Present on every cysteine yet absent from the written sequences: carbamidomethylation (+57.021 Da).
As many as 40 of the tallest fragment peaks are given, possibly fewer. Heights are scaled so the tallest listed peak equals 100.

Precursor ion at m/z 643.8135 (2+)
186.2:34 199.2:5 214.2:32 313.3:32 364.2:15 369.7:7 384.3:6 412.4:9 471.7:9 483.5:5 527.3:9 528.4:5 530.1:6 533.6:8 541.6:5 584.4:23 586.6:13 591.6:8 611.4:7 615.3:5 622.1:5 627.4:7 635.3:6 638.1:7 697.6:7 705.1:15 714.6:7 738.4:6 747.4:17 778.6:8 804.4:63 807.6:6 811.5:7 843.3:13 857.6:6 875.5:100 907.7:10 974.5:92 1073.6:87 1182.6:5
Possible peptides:
1. NVVVAGYGYCGK: 0.99
Formula: C57H87N15O17S
Mass error: -0.0 ppm
Bond coverage: 8 of 11
Residues the ladder does not order: N1-V2, C10-K12
What each peak is:
186.2 34 a2+
199.2 5 unknown
214.2 32 b2+
313.3 32 b3+
364.2 15 y3+
369.7 7 unknown
384.3 6 a4+
412.4 9 b4+
471.7 9 unknown
483.5 5 b5+
527.3 9 y4+
528.4 5 unknown
530.1 6 unknown
533.6 8 unknown
541.6 5 unknown
584.4 23 y5+
586.6 13 unknown
591.6 8 unknown
611.4 7 unknown
615.3 5 unknown
622.1 5 unknown
627.4 7 unknown
635.3 6 unknown
638.1 7 unknown
697.6 7 unknown
705.1 15 unknown
714.6 7 unknown
738.4 6 unknown
747.4 17 y6+
778.6 8 unknown
804.4 63 y7+
807.6 6 unknown
811.5 7 unknown
843.3 13 unknown
857.6 6 unknown
875.5 100 y8+
907.7 10 unknown
974.5 92 y9+
1073.6 87 y10+
1182.6 5 unknown

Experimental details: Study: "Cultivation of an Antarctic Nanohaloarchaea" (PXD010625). The sample: run type: fraction series; organism: Candidatus Nanohaloarchaeum antarcticus with Halorubrum lacusprofundi (enrichment co-culture); material: cells (whole cell protein extract); extract: SDS-PAGE gel slice, in-gel trypsin digest; fraction: gel slice 52-95 kDa. The proteins were cleaved with trypsin. Tandem mass spectra were obtained on Orbitrap Fusion Lumos. Fragment m/z values are accurate only to about 0.5.